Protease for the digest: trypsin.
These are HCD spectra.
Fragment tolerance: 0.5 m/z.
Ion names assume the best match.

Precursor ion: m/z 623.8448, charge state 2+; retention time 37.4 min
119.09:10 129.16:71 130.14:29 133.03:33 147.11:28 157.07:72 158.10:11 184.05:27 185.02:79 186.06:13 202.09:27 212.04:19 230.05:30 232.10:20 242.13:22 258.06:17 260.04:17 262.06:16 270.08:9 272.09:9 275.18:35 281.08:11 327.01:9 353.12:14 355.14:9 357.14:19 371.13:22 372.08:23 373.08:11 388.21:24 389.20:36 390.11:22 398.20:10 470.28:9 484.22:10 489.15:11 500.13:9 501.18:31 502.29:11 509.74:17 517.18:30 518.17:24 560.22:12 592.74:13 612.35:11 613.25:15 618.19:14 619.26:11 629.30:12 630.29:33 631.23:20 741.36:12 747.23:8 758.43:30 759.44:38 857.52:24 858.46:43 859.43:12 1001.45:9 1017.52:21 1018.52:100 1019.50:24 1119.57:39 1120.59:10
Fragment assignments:
m/z 147.11: y1
m/z 275.18: y2
m/z 388.21: y3
m/z 501.18: y4
m/z 629.30: y5
m/z 758.43: y6
m/z 857.52: y7
m/z 1017.52: y8
m/z 230.05: b2
m/z 390.11: b3
m/z 489.15: b4
m/z 618.19: b5
m/z 612.35: y5-NH3
m/z 212.04: b2-H2O
m/z 372.08: b3-H2O
m/z 202.09: a2
m/z 129.16: b1 or y1-H2O
m/z 502.29: y4 13C
Peptide matches: {"[Carbamidomethyl]-ATC[Carbamidomethyl]VEQILKK": "more likely than not"}